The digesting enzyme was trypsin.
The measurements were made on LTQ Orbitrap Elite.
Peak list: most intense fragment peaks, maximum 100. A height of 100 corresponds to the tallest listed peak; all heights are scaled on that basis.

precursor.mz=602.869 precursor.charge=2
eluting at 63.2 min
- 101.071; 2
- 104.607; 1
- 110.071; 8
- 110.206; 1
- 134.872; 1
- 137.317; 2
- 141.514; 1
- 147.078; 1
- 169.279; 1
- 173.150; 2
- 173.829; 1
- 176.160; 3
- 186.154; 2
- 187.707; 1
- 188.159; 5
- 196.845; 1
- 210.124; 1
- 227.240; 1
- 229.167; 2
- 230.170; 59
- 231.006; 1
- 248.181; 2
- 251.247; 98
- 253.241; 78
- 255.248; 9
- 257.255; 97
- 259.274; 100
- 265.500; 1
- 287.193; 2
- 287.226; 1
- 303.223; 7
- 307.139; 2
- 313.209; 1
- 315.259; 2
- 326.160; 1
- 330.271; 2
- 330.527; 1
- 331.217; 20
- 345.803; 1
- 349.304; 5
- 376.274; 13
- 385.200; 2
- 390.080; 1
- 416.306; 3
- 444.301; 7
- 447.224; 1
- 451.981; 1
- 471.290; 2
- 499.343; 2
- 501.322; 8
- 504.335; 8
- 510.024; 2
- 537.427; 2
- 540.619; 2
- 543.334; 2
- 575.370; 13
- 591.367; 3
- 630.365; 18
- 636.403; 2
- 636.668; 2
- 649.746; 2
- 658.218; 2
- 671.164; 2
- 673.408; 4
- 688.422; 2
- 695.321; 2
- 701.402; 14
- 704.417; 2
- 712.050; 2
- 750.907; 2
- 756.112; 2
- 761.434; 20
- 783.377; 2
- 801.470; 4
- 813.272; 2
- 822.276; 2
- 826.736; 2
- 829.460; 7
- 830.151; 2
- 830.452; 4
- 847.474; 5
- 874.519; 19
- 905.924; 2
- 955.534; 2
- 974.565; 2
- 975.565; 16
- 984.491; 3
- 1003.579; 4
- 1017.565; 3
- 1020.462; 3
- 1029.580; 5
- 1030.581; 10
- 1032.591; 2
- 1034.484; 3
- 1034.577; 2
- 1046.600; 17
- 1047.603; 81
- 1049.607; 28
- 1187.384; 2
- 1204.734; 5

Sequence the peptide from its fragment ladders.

The precursor m/z of 602.869 at charge 2+ translates to a neutral mass of 1203.723 Da.

Start at 19.018 (water plus a proton) and follow the y series from the C-terminus:
y1 376.274: +357.256 = K(+229.16)
y2 504.335: +128.061 = Q
y3 575.370: +71.035 = A
y4 704.417: +129.047 = E
y5 761.434: +57.017 = G
y6 874.519: +113.085 = L/I
Delta (MH+ - last y): 330.21 = T with the terminal +229.16

With a proton (1.007) as the starting point, the b ladder from the N-terminus reads:
b1 331.217: +330.210 = T with the terminal +229.16
b2 444.301: +113.084 = L/I
b3 501.322: +57.021 = G
b4 630.365: +129.043 = E
b5 701.402: +71.037 = A
b6 829.460: +128.058 = Q
What remains between the final b ion and the whole peptide (MH+, less water)? 357.26 = K(+229.16)

Assigned peptide [TMT6plex]-TLGEAQK[TMT6plex], theoretical mass 1203.723 Da. Telling L from I takes more than these masses.

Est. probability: 0.99
Peak assignments: intact tag at 230.17 | b1 at 331.22 | y5 at 761.43 | y6 at 874.52 | b4 at 630.37 | b5 at 701.40 | y3 at 575.37 | y1 at 376.27 | y2 at 504.34 | b3 at 501.32 | a1 at 303.22 | b6 at 829.46 | b2 at 444.30 | precursor at 1204.73 | a6 at 801.47 | a5 at 673.41 | a2 at 416.31 | y4 at 704.42 | immonium Q at 101.07